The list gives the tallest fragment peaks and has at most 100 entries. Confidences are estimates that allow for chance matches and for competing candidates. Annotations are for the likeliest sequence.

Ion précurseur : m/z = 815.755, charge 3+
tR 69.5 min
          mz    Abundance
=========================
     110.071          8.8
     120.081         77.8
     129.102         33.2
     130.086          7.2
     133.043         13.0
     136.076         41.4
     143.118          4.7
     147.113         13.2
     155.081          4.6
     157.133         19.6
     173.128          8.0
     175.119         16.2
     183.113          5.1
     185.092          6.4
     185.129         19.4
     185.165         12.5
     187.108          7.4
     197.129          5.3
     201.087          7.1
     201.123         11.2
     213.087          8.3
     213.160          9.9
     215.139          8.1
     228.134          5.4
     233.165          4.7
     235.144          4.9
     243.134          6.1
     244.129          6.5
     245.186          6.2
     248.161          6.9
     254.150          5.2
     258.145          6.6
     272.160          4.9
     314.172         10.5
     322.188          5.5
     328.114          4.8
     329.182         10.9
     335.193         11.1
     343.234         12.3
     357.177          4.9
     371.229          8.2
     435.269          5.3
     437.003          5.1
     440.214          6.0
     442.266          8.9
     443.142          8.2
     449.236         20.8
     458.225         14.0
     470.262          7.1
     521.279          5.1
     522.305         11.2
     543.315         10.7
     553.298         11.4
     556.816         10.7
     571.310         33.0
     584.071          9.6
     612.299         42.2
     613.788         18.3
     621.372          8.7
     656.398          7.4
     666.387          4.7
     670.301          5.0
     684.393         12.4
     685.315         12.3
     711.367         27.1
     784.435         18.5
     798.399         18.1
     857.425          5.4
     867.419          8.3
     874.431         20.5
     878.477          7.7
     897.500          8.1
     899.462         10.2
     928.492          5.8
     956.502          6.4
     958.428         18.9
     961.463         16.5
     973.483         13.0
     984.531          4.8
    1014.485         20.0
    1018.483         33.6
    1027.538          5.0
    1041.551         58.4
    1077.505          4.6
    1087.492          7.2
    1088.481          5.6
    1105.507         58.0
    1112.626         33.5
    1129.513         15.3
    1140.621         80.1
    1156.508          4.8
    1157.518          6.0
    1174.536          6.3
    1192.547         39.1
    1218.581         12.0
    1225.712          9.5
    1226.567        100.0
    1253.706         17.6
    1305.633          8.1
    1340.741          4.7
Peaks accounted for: 147.113 y1+ +K; 248.161 y2+ +T; 335.193 y3+ +S; 449.236 y4+ +N; 612.299 y5+ +Y; 711.367 y6+ +V; 874.431 y7+ +Y; 961.463 y8+ +S; 1018.483 y9+ +G; 1105.507 y10+ +S; 1192.547 y11+ +S; 1305.633 y12+ +L; 185.129 b2+ +LA; 897.500 b7+; 984.531 b8+ +S; 1041.551 b9+ +G; 521.279 b9++; 1140.621 b10+ +V; 1253.706 b11+ +L; 1340.741 b12+ +S; 129.102 y1-H2O+; 130.086 y1-NH3+; 1088.481 y10-NH3+; 1174.536 y11-H2O+; 157.133 a2+; 1112.626 a10+; 1225.712 a11+; 173.128 LS-CO internal; 183.113 LS-H2O internal; 185.165 VL-CO internal; 201.123 LS internal; 213.160 VL internal; 244.129 SGV internal; 120.081 immonium F; 136.076 immonium Y
Call: LAFFRVYSGVLSSGSYVYNSTK
Confidence: near certain, 99%
Modifications: none; Formula: C114H169N27O33; Share of listed intensity explained: 53%
Likely co-fragmented peptide: KPDSQEIC[+57.0215]FIPDDDYVSFIR (3+), giving 175.119 y1+; 435.269 y3+; 522.305 y4+; 621.372 y5+; 685.315 b6+; 784.435 y6+; 798.399 b7+; 899.462 y7+; 958.428 b8+; 1014.485 y8+; 1129.513 y9+; 1218.581 b10+; 1226.567 y10+

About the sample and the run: Digestion of the proteins employed trypsin. Mass spectrometer: Orbitrap Exploris 480. Fragmentation method: HCD.